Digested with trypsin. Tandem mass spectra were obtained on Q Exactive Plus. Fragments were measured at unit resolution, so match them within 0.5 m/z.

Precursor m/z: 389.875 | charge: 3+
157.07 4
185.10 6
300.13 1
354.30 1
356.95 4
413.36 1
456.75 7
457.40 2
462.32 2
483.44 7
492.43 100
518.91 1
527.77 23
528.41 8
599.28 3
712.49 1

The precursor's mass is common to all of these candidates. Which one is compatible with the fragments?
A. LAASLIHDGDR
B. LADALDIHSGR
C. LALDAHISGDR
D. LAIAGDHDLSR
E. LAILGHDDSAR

The answer is LAASLIHDGDR, option A. Tally of matched b and y ions: 10 for A, 6 for B, 4 for C, 3 for D and 3 for E.

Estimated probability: 99%
Peak annotations:
m/z 462.32: y4+
m/z 599.28: y5+ +H
m/z 712.49: y6+ +I
m/z 356.95: y6++
m/z 456.75: y8++ +SL
m/z 492.43: y9++ +A
m/z 527.77: y10++ +A
m/z 185.10: b2+ +LA
m/z 483.44: y9-H2O++